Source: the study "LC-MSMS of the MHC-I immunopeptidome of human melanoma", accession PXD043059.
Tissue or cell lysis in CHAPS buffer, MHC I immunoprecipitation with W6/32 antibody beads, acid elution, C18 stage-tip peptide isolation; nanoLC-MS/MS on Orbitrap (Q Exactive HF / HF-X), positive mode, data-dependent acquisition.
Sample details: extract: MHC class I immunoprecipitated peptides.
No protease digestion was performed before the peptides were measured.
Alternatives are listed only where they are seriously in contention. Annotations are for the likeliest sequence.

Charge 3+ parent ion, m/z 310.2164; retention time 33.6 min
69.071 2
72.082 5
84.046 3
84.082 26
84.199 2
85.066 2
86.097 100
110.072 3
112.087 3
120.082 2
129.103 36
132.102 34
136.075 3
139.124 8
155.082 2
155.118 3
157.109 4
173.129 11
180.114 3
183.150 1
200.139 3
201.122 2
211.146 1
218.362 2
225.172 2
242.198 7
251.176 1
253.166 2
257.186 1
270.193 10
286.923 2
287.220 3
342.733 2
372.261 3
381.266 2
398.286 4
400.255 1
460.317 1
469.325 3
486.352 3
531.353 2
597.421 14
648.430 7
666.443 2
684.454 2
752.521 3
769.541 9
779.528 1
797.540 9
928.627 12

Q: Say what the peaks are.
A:
ion	m/z
L/I immonium	86.097
y1	132.102
K-NH3 immonium	84.082
b5	597.421
precursor	928.627
internal SL-CO	173.129
b2	270.193
a7	769.541
b7	797.540
a2	242.198
b3	398.286
R-NH3 immonium	112.087
b4	469.325
internal KA	200.139
internal SL	201.122
b3-NH3	381.266
y5	531.353
b6 2+	342.733
b2-NH3	253.166
b6	684.454
b6-H2O	666.443
y4	460.317
b7-H2O	779.528
internal AKSL	400.255

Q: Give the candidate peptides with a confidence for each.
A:
1. RLKAKSLL | 99%